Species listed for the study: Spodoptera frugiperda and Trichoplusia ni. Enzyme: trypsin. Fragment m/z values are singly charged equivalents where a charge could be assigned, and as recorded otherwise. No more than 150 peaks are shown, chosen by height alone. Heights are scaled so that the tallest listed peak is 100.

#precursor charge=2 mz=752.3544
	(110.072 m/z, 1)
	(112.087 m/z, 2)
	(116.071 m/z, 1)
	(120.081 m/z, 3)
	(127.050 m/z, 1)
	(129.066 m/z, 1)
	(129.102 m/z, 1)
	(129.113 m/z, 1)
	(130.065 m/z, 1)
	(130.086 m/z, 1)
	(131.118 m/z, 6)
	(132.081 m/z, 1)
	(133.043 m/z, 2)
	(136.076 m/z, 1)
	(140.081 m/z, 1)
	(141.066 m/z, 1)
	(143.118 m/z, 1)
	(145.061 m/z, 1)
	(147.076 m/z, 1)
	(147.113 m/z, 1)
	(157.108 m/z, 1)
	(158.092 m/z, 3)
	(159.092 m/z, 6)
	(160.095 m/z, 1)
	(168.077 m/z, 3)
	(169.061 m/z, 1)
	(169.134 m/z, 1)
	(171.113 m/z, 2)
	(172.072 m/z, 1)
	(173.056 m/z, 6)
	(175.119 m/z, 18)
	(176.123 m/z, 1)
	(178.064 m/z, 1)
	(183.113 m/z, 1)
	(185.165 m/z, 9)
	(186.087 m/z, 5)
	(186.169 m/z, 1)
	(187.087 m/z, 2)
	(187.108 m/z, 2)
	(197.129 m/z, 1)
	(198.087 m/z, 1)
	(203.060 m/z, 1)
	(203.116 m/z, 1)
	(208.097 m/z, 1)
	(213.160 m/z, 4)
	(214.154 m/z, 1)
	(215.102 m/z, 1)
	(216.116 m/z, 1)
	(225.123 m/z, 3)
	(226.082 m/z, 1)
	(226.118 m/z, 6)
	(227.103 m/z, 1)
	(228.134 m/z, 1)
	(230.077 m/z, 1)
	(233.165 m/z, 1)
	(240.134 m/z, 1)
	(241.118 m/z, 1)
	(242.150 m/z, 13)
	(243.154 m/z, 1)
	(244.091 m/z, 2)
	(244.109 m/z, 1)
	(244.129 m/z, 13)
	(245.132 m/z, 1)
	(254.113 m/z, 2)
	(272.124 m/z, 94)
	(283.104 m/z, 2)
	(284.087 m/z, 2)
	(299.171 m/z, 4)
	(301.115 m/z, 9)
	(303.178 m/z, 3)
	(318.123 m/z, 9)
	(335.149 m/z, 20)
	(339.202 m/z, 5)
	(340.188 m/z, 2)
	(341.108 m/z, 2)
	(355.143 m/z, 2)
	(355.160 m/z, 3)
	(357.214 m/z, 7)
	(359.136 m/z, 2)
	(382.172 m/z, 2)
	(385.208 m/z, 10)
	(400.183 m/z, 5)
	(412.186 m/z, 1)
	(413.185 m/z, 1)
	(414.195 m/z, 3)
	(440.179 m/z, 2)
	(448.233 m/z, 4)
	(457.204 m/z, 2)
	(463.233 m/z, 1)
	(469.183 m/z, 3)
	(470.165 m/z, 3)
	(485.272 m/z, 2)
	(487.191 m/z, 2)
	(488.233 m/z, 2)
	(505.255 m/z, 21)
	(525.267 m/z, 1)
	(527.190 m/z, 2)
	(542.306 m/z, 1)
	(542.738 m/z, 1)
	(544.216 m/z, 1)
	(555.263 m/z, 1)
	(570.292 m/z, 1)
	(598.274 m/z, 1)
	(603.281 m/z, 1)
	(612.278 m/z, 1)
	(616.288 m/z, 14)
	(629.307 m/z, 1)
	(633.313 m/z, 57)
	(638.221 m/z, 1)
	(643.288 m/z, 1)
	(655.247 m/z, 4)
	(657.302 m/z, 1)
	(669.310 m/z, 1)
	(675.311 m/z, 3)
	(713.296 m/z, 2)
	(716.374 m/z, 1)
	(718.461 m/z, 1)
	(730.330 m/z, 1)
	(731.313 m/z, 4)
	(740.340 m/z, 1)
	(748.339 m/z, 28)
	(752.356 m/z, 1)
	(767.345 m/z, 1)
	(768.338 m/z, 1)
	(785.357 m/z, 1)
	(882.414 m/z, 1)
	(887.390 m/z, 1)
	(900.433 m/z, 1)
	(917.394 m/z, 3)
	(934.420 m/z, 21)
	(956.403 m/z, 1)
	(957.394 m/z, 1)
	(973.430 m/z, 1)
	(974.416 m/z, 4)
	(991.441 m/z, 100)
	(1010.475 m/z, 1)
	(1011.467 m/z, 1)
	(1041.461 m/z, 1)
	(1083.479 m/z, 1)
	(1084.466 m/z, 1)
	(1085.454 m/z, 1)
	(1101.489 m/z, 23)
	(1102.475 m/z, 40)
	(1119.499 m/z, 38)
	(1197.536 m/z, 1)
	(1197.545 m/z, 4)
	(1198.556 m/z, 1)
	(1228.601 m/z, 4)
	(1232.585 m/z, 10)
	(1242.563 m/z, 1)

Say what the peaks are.
* 175.119 = y1+
* 335.149 = y2+
* 448.233 = y3+
* 505.255 = y4+
* 633.313 = y5+
* 748.339 = y6+
* 934.420 = y7+
* 991.441 = y8+
* 1119.499 = y9+
* 1232.585 = y10+
* 173.056 = b2+
* 272.124 = b3+
* 385.208 = b4+
* 570.292 = b6+
* 157.108 = y1-H2O+
* 158.092 = y1-NH3+
* 318.123 = y2-NH3+
* 488.233 = y4-NH3+
* 616.288 = y5-NH3+
* 730.330 = y6-H2O+
* 731.313 = y6-NH3+
* 917.394 = y7-NH3+
* 973.430 = y8-H2O+
* 974.416 = y8-NH3+
* 1101.489 = y9-H2O+
* 1102.475 = y9-NH3+
* 254.113 = b3-H2O+
* 145.061 = a2+
* 244.129 = a3+
* 357.214 = a4+
* 752.356 = prec++
* 143.118 = internal-GI-CO
* 171.113 = internal-GI
* 185.165 = internal-VI-CO
* 186.087 = internal-QG
* 187.108 = internal-DV-CO
* 213.160 = internal-VI
* 214.154 = internal-IQ-CO
* 215.102 = internal-DV
* 242.150 = internal-IQ
* 244.091 = internal-DQ
* 244.109 = internal-GW
* 299.171 = internal-IQG
* 301.115 = internal-DQG
* 359.136 = internal-GWD
* 414.195 = internal-DQGI
* 487.191 = internal-QGWD
* 112.087 = imm R-NH3
* 129.113 = imm R
* 133.043 = imm C(cam)
* 159.092 = imm W
* 160.095 = imm W isotope
* 176.123 = y1+ isotope
* 186.169 = internal-VI-CO isotope
* 243.154 = internal-IQ isotope
* 245.132 = a3+ isotope

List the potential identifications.
1. GDVIQGWDQGIC(+57.02)R (confidence 99%)